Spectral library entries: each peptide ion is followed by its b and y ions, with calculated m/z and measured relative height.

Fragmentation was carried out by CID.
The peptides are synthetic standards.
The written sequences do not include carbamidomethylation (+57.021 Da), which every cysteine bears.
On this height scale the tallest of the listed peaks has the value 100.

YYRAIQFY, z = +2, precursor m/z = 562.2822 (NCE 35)
182.081 16 y1
327.134 4 b2
329.150 70 y2
398.211 4 b6^2+
457.208 43 y3
471.745 60 b7^2+
483.235 11 b3
554.272 21 b4
641.329 3 y5
667.356 42 b5
795.415 100 b6
797.430 14 y6
942.483 44 b7
960.494 2 y7

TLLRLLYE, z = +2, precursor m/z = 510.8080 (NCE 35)
148.060 5 y1
215.139 13 b2
311.124 90 y2
328.223 2 b3
355.750 2 b6^2+
424.208 6 y3
437.281 14 b7^2+
484.324 6 b4
537.292 3 y4
597.408 5 b5
693.393 7 y5
710.492 100 b6
806.477 45 y6
873.556 38 b7

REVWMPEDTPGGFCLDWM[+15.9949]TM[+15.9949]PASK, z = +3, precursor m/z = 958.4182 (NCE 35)
305.182 2 y3
385.219 2 b3
402.235 28 y4
492.220 2 y8^2+
549.270 5 y5
571.299 7 b4
572.758 5 b9^2+
606.275 3 y10^2+
621.285 2 b10^2+
649.795 2 b11^2+
650.318 10 y6
678.306 3 b12^2+
686.291 6 y11^2+
702.339 43 b5
751.840 5 b13^2+
759.825 4 y12^2+
788.336 4 y13^2+
797.353 15 y7
799.392 6 b6
816.846 2 y14^2+
831.856 9 b14^2+
865.373 100 y15^2+
888.398 19 b15^2+
915.897 11 y16^2+
928.435 10 b7
945.911 9 b16^2+
973.410 3 y17^2+
983.432 11 y8
1037.931 2 y18^2+
1038.951 13 b17^2+
1043.462 12 b8
1086.458 54 y19^2+
1098.459 20 y9
1112.469 12 b18^2+
1144.509 32 b9
1151.978 6 y20^2+
1162.992 5 b19^2+
1211.543 8 y10
1236.510 76 b20^2+
1241.562 3 b10
1285.036 3 b21^2+
1294.552 2 y22^2+
1298.583 3 b11
1320.555 18 b22^2+
1355.605 9 b12
1364.071 7 b23^2+
1371.574 9 y11
1502.673 4 b13
1518.643 1 y12
1729.738 3 y15
1890.815 1 b16

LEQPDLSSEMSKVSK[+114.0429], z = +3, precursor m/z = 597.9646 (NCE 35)
243.134 29 b2
261.156 12 y1
348.188 13 y2
371.193 21 b3
397.215 5 y6^2+
447.256 8 y3
468.245 1 b4
505.253 7 y8^2+
548.769 12 y9^2+
575.351 8 y4
583.272 7 b5
605.311 2 y10^2+
662.383 19 y5
673.319 1 b12^2+
696.356 8 b6
711.351 100 y12^2+
722.853 6 b13^2+
766.369 19 b14^2+
775.380 85 y13^2+
783.388 15 b7
793.424 11 y6
839.901 13 y14^2+
870.420 1 b8
922.466 2 y7
999.463 7 b9
1009.498 1 y8
1130.503 1 b10

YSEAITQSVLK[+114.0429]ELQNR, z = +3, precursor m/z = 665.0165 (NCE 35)
251.103 8 b2
289.162 4 y2
380.145 3 b3
417.220 13 y3
451.182 19 b4
507.788 12 y7^2+
530.305 10 y4
557.322 3 y8^2+
564.266 8 b5
600.838 11 y9^2+
659.347 3 y5
715.392 74 y11^2+
732.372 3 b12^2+
771.934 54 y12^2+
788.914 2 b13^2+
793.373 2 b7
807.452 55 y13^2+
871.973 100 y14^2+
880.405 1 b8
901.485 5 y6
915.489 21 y15^2+
979.473 2 b9
1014.569 4 y7
1092.557 2 b10
1200.670 1 y9